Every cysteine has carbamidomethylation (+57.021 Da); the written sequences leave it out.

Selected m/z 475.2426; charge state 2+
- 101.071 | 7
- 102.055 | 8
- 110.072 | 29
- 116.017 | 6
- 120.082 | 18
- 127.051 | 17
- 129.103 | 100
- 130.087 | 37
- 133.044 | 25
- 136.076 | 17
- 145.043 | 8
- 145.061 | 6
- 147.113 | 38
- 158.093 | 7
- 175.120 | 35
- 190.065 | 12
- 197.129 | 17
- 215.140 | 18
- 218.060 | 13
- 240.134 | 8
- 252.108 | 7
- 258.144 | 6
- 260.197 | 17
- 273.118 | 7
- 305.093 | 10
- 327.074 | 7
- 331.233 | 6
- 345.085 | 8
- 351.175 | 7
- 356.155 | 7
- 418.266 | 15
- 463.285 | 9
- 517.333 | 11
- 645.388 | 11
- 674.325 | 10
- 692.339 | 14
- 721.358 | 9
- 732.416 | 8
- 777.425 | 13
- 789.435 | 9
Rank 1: CGSGAVSALK
Confidence in the match: confident, 99%
Runners-up: n/a
PTMs: only the fixed ones; Precursor mass error: +0.8 ppm; Backbone bonds with an ion: 8 of 9; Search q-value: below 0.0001; Source protein: Saccharopine dehydrogenase [NAD(+), L-lysine-forming] (lys-4, Q7SFX6); Position in protein: 202-211; Neutral mass: 948.471 Da; Order taken from the database: G4-A5
Peaks accounted for: y1-H2O 129.103 | y1 147.113 | y1-NH3 130.087 | a1 133.044 | y2 260.197 | y4 418.266 | b2 218.060 | a2 190.065 | y7 645.388 | y5 517.333 | b3 305.093 | y9 789.435 | int(AVS-H2O) 240.134 | y8 732.416 | int(GSGA) 273.118 | y3 331.233 | int(AVS) 258.144

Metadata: Species: Neurospora crassa. Sample details: strain: FGSC 2489; genotype: wild type; medium: Vogel's salts, pre-grown on 2% sucrose; treatment: cellobiose; dose: 0.5%; time: 2 minute. The enzyme used for digestion was trypsin. Recorded on Q Exactive.